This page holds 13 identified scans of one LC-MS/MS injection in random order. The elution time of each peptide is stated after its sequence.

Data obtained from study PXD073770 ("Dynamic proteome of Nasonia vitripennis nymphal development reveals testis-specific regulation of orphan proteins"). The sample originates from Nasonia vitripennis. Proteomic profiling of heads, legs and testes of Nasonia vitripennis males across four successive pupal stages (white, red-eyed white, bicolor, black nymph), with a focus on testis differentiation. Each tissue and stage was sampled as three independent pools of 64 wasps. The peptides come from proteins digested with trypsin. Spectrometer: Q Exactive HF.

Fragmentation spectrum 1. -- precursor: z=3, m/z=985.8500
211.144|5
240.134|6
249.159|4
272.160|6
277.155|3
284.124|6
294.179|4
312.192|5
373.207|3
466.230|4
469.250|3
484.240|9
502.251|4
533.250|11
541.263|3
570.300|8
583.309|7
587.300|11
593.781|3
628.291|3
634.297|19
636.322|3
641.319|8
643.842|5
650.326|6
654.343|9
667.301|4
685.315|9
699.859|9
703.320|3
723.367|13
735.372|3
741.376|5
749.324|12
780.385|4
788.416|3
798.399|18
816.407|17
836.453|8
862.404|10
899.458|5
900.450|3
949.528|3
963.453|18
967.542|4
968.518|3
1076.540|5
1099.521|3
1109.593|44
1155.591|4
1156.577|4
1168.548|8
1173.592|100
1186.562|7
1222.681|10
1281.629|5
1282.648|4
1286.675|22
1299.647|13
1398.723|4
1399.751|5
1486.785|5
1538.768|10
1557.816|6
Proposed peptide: SLATEGSGLPADSLVASILPITLDTPM[Oxidation]NR
How sure: 0.99
Lower-ranked matches: none
Fragment annotation:
ion	m/z
y4	533.25
y5	634.30
y6	749.32
y7	862.40
y8	963.45
y9	1076.54
y10	1173.59
y10^2+	587.30
y11	1286.68
y11^2+	643.84
y12	1399.75
y13	1486.79
y14	1557.82
b3	272.16
b4	373.21
b5	502.25
b8	703.32
b9	816.41
b12	1099.52
b13	1186.56
b14	1299.65
b15	1398.72
y4-64	469.25
y5-64	570.30
y8-64	899.46
y10-64	1109.59
y10-18	1155.59
y10-17	1156.58
y11-64	1222.68
b5-18	484.24
b6-18	541.26
b7-18	628.29
b8-18	685.32
b9-18	798.40
b13-18	1168.55
b14-18	1281.63
b17-18	1538.77
a9	788.42
internal-LP	211.14
internal-PAD	284.12
internal-PIT-18	294.18
internal-PIT	312.19
internal-PADSLV	583.31
Elution time: 89.6 minutes

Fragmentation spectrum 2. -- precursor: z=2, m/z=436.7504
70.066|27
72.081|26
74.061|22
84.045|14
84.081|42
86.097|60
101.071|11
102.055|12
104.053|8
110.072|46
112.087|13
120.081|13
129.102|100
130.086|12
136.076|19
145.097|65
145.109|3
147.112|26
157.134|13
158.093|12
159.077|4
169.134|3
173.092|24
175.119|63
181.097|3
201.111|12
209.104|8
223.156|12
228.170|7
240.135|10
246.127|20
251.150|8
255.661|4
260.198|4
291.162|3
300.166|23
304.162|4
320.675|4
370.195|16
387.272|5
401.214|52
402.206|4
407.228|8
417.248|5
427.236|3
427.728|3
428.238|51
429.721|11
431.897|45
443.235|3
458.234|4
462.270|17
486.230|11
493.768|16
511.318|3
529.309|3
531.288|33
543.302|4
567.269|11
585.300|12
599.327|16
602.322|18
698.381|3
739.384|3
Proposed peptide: RAEEVLR
How sure: 0.90
Lower-ranked matches: none
Fragment annotation:
ion	m/z
y1	175.12
y3	387.27
b4	486.23
b5	585.30
b6	698.38
y1-17	158.09
a4	458.23
precursor-17^2+	428.24
immonium V	72.08
immonium E-18	84.05
immonium L/I	86.10
immonium E	102.06
immonium R-17	112.09
Elution time: 13.2 minutes

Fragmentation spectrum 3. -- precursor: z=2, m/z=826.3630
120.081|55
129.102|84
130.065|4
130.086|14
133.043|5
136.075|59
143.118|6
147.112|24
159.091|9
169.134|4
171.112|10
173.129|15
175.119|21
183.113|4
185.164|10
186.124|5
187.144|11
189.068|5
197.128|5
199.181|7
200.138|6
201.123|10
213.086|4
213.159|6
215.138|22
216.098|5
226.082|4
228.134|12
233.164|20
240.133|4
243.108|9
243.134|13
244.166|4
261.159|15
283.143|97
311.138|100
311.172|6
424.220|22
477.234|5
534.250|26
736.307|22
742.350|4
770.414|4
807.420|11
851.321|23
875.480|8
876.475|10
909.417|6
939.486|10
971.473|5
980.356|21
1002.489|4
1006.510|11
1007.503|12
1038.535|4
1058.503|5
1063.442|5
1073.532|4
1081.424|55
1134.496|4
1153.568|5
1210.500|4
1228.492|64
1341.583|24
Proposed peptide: YFIFTEDSDGNSEK
How sure: 0.99
Lower-ranked matches: none
Fragment annotation:
ion	m/z
y1	147.11
y4	477.23
y5	534.25
y7	736.31
y10	1081.42
y11	1228.49
y12	1341.58
b2	311.14
b3	424.22
y1-18	129.10
y1-17	130.09
a2	283.14
internal-FI-28	233.16
internal-FI	261.16
immonium F	120.08
immonium Y	136.08
Elution time: 64.6 minutes

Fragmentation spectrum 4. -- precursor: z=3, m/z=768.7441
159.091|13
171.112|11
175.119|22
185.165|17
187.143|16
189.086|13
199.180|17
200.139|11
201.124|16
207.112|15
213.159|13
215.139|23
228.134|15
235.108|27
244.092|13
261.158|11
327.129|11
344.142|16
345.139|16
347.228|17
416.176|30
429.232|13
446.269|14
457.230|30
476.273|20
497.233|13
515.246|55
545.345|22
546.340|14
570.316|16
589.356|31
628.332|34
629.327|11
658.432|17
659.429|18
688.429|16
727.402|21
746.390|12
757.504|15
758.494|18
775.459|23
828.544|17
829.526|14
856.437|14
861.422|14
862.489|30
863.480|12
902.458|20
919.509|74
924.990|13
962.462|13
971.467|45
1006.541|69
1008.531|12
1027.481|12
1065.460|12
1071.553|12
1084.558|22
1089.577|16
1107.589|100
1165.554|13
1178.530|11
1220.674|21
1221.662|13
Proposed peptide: AGDTAVIVEDIITSGSSVIETVK
How sure: 0.99
Lower-ranked matches: none
Fragment annotation:
ion	m/z
y3	347.23
y4	476.27
y5	589.36
y6	688.43
y7	775.46
y8	862.49
y9	919.51
y10	1006.54
y11	1107.59
y12	1220.67
b3	244.09
b4	345.14
b5	416.18
b6	515.25
b7	628.33
b8	727.40
b9	856.44
b10	971.47
b11	1084.56
y11-18	1089.58
b4-18	327.13
b6-18	497.23
internal-AV	171.11
internal-VI-28	185.17
internal-IT-28	187.14
internal-TS	189.09
internal-TV	201.12
internal-VI	213.16
internal-IT	215.14
internal-SVIE	429.23
internal-IVED	457.23
Elution time: 90.1 minutes

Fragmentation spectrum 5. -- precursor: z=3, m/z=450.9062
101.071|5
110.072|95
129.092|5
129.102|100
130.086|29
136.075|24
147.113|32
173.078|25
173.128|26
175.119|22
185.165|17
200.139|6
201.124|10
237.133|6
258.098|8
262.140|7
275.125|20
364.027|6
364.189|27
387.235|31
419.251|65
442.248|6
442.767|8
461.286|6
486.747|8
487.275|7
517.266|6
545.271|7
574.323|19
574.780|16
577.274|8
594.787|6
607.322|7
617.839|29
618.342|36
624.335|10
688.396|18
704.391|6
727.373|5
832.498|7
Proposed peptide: HHVLHHQTVDK
How sure: 0.99
Lower-ranked matches: none
Fragment annotation:
ion	m/z
y1	147.11
y2	262.14
y6	727.37
y6^2+	364.19
y10^2+	607.32
b2	275.13
b4	487.28
b5	624.34
y1-18	129.10
y1-17	130.09
b8-18^2+	486.75
immonium Q	101.07
immonium H	110.07
Elution time: 7.6 minutes

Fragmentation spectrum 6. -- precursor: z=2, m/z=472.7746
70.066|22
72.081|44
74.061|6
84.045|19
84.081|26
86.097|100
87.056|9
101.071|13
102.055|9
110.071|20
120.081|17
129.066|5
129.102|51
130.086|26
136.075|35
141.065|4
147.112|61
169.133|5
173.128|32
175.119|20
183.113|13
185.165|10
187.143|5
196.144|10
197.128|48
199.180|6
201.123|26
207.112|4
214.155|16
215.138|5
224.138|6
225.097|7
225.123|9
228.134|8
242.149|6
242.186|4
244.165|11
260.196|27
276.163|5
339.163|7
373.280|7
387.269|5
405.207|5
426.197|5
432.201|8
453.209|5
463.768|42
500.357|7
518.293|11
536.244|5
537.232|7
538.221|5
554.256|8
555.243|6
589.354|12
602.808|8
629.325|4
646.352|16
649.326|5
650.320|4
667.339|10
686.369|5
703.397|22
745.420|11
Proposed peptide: QLNDTLLK
How sure: 0.99
Lower-ranked matches: none
Fragment annotation:
ion	m/z
y1	147.11
y2	260.20
y3	373.28
y5	589.35
y6	703.40
b2	242.15
y1-18	129.10
y1-17	130.09
y2-18	242.19
y6-17	686.37
b2-18	224.14
b2-17	225.12
b3-17	339.16
b4-18	453.21
b5-18	554.26
b5-17	555.24
b6-18	667.34
a1	101.07
a2	214.16
precursor-18^2+	463.77
immonium T	74.06
immonium Q-17	84.05
immonium K-17	84.08
immonium L/I	86.10
immonium N	87.06
Elution time: 41.4 minutes

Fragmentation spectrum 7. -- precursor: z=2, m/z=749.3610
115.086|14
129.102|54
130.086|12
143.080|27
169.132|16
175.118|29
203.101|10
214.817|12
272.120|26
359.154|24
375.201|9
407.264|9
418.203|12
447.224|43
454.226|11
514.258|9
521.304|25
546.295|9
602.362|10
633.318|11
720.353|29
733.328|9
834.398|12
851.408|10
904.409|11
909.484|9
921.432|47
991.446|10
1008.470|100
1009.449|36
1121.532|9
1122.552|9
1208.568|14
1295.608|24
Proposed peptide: TTSSLSSNSSVGTNR
How sure: 0.99
Lower-ranked matches: none
Fragment annotation:
ion	m/z
y1	175.12
y4	447.22
y5	546.30
y6	633.32
y7	720.35
y8	834.40
y9	921.43
y10	1008.47
y11	1121.53
y12	1208.57
y13	1295.61
b2	203.10
y9-17	904.41
y10-17	991.45
b3-18	272.12
b4-18	359.15
Elution time: 19.2 minutes

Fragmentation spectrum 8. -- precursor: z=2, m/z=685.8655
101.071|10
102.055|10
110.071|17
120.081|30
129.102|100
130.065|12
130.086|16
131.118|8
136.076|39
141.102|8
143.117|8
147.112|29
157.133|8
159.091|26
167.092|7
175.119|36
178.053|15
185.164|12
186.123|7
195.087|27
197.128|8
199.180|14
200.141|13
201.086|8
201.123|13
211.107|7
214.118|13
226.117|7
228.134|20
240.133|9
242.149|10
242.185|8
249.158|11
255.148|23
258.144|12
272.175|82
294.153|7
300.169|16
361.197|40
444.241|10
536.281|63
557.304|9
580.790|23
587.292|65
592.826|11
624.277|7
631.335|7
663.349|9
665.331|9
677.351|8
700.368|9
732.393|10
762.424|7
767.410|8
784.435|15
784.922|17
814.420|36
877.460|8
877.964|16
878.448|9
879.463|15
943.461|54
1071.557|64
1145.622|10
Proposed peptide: WIKENIPEWR
How sure: 0.99
Lower-ranked matches: none
Fragment annotation:
ion	m/z
y1	175.12
y2	361.20
y4	587.29
y5	700.37
y6	814.42
y7	943.46
y8	1071.56
y8^2+	536.28
y9^2+	592.83
b2	300.17
b4	557.30
b6	784.44
b6-17	767.41
a2	272.18
precursor-17^2+	677.35
internal-NI-28	200.14
internal-NI	228.13
internal-KE-18	240.13
internal-IK	242.19
internal-KE	258.14
immonium E	102.06
immonium W	159.09
Elution time: 54.7 minutes

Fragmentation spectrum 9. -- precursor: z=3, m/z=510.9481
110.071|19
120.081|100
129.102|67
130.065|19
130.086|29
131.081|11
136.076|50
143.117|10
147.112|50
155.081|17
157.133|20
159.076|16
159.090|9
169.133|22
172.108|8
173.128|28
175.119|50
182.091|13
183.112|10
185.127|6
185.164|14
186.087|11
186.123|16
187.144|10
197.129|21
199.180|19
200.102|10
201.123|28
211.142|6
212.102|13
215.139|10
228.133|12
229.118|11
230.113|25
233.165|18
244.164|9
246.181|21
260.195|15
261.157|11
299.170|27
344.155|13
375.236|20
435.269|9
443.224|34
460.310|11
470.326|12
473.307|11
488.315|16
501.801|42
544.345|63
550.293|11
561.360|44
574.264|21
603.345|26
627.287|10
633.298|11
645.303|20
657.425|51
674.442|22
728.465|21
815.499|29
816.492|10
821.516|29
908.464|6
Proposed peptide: TQNVMAASAIANIVK
How sure: 0.99
Lower-ranked matches: none
Fragment annotation:
ion	m/z
y1	147.11
y2	246.18
y4	473.31
y5	544.35
y6	657.43
y7	728.47
y8	815.50
b2	230.11
b3	344.16
b4	443.22
b5	574.26
b6	645.30
y1-18	129.10
y1-17	130.09
b2-18	212.10
b6-18	627.29
internal-IAN	299.17
Elution time: 71.6 minutes

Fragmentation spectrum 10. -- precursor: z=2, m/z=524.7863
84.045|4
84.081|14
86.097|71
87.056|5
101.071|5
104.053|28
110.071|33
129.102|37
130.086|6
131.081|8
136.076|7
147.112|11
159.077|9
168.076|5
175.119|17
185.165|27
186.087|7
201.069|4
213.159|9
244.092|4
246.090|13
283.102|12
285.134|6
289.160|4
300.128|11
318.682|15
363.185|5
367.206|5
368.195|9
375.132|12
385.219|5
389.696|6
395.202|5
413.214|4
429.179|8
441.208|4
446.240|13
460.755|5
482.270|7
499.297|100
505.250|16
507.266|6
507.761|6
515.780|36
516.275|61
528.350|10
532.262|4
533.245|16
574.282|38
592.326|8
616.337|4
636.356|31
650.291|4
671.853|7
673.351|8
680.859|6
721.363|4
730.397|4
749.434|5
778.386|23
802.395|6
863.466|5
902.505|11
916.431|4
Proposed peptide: QGNIHPLNR
How sure: 0.99
Lower-ranked matches: none
Fragment annotation:
ion	m/z
y1	175.12
y2	289.16
y4	499.30
y5	636.36
y5^2+	318.68
y6	749.43
y8^2+	460.76
b2	186.09
b3	300.13
b4	413.21
y3-17	385.22
y4-17	482.27
b2-18	168.08
b3-17	283.10
b4-18	395.20
b5-18	532.26
b5-17	533.25
a1	101.07
precursor-18^2+	515.78
precursor-17^2+	516.28
immonium Q-17	84.05
immonium L/I	86.10
immonium N	87.06
immonium H	110.07
Elution time: 15.5 minutes

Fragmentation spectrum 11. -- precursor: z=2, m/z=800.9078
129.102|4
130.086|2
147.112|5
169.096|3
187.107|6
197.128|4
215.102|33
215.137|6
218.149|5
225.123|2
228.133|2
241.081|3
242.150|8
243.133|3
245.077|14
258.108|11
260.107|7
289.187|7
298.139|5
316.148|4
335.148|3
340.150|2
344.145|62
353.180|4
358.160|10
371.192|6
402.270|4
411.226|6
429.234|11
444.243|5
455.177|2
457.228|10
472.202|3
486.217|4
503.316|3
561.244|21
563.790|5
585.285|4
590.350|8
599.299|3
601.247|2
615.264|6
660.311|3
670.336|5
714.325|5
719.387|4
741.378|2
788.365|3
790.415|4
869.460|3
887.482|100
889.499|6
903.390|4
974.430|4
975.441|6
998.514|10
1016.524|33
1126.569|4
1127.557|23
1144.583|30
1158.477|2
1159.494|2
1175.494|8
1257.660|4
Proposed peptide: VDEIQEPAESTLAAK
How sure: 0.99
Lower-ranked matches: none
Fragment annotation:
ion	m/z
y1	147.11
y2	218.15
y3	289.19
y4	402.27
y5	503.32
y6	590.35
y7	719.39
y9	887.48
y9^2+	444.24
y10	1016.52
y11	1144.58
y12	1257.66
b2	215.10
b3	344.15
b4	457.23
b5	585.29
b6	714.33
y1-18	129.10
y1-17	130.09
y9-18	869.46
y10-18	998.51
y11-18	1126.57
y11-17	1127.56
y11-18^2+	563.79
a2	187.11
a3	316.15
a4	429.23
internal-PA	169.10
internal-TL-18	197.13
internal-TL	215.14
internal-EI-18	225.12
internal-IQ	242.15
internal-EI	243.13
internal-DE	245.08
internal-QE	258.11
internal-EPA	298.14
internal-DEI-18	340.15
internal-EIQ-18	353.18
internal-DEI	358.16
internal-EIQ	371.19
internal-DEIQ	486.22
internal-PAESTL	599.30
Elution time: 45.6 minutes

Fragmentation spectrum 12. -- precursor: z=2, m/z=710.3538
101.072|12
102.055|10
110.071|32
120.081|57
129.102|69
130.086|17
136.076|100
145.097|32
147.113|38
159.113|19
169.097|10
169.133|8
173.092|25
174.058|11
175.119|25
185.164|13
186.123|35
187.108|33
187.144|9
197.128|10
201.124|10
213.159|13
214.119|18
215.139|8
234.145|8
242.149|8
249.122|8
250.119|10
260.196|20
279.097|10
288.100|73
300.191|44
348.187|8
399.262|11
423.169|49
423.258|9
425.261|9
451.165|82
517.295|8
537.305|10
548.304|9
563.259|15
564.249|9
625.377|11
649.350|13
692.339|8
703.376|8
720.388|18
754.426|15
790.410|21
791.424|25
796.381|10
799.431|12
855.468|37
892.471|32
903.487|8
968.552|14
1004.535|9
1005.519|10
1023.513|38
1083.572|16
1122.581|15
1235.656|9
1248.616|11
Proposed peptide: [Acetyl]-MNYIKITDHDK
How sure: 0.98
Lower-ranked matches: none
Fragment annotation:
ion	m/z
y1	147.11
b1	174.06
b2	288.10
b3	451.17
b4	564.25
b5	692.34
y1-18	129.10
y1-17	130.09
a3	423.17
immonium H	110.07
immonium Y	136.08
Elution time: 59.5 minutes

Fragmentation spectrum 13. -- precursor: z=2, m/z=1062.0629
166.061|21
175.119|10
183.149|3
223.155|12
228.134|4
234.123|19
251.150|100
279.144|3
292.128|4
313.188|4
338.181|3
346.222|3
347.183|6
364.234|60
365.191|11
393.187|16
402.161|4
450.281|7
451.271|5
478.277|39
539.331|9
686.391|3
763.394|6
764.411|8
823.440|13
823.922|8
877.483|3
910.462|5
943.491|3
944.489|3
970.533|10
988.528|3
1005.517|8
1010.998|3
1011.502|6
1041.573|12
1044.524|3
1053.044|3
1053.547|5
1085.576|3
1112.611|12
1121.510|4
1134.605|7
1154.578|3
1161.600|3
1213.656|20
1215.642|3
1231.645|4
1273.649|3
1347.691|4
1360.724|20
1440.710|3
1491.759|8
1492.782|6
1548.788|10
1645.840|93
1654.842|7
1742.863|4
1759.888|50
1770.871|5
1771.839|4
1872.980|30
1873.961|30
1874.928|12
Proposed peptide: IHINPGMFTAAFTTAVIYR
How sure: 0.99
Lower-ranked matches: none
Fragment annotation:
ion	m/z
y1	175.12
y2	338.18
y3	451.27
y8	970.53
y9	1041.57
y10	1112.61
y11	1213.66
y12	1360.72
y13	1491.76
y14	1548.79
y15	1645.84
y16	1759.89
y17	1872.98
y18^2+	1005.52
b2	251.15
b3	364.23
b4	478.28
b7	763.39
b8	910.46
b9	1011.50
y16-17	1742.86
b3-18	346.22
b16-18	1654.84
a2	223.16
a4	450.28
precursor-18^2+	1053.04
precursor-17^2+	1053.55
internal-IN	228.13
internal-HIN	365.19
Elution time: 83.3 minutes